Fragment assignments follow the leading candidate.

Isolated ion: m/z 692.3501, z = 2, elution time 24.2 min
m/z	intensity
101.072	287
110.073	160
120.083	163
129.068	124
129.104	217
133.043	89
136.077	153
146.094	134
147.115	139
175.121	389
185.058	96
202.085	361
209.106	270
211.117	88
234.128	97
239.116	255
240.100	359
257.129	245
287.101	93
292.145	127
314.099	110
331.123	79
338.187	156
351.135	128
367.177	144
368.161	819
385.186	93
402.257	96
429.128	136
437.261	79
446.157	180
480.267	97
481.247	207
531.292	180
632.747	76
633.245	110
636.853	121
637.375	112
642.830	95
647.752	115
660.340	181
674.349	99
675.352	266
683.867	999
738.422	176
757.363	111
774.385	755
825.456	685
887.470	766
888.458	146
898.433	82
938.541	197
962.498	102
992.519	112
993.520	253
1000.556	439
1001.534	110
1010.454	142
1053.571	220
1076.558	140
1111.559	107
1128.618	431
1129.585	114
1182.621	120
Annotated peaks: 175.121 y1 | 338.187 y2 | 437.261 y3 | 637.375 y5 | 738.422 y6 | 825.456 y7 | 938.541 y8 | 1053.571 y9 | 1182.621 y10 | 202.085 b2 | 446.157 b4 | 185.058 b2-NH3 | 314.099 b3-NH3 | 429.128 b4-NH3 | 136.077 imm(Y)
Top hit: SNEDISTTVVYR - high
Mods: none; Molecular formula: C58H94N16O23; Theoretical neutral mass: 1382.6678 Da; Precursor error: +12.9 ppm; Backbone bonds with an ion: 9 of 11; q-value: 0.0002; Neutral mass: 1382.686 Da; Specificity: one end was not made by the enzyme; Residues whose order the peaks leave open: S1-N2, T8-V9

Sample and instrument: The sample under study is from Homo sapiens. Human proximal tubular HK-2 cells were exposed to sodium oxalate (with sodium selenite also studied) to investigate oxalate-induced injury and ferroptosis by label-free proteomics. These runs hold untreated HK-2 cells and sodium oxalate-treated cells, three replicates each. Recorded for this sample: strain: HK-2; material: cells; treatment: sodium oxalate. Enzyme: trypsin. Acquisition details: instrument Q Exactive, fragmentation HCD.